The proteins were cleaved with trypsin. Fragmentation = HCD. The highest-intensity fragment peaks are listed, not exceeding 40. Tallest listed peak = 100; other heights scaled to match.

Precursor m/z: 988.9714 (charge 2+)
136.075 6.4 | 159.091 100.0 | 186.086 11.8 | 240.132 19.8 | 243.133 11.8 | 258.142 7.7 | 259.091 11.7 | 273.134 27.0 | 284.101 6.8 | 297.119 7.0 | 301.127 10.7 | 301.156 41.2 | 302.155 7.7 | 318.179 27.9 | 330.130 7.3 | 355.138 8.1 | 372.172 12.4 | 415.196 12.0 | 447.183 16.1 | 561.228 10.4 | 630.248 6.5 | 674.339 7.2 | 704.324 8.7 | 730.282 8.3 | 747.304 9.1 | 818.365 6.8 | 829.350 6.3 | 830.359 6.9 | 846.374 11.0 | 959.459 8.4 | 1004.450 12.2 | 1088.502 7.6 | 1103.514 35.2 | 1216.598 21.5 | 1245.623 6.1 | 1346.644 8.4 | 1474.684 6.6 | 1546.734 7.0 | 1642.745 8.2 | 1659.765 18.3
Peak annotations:
mz,ion
318.18,y2
258.14,b2
704.32,b6
818.37,b7
1004.45,b8
1103.51,b9
1216.60,b10
1474.68,b12
1659.77,b14
415.20,y3-NH3
240.13,b2-H2O
1642.75,b14-NH3
186.09,internal AN
243.13,internal IE
259.09,internal EE
273.13,internal NW-CO
301.13,internal NW
330.13,internal EEA
447.18,internal PSFD
561.23,internal PSFDN
747.30,internal PSFDNW
159.09,imm. W
Sequences that fit:
1) KEPSFDNWVIEEANWL (99%)
Elemental formula: C92H129N21O28
Theoretical neutral mass: 1975.9316 Da
Bond coverage: 8 of 15
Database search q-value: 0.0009
Observed mass: 1975.928 Da
Order not shown by the fragments: K1-E2, P3-D6, A13-N14, W15-L16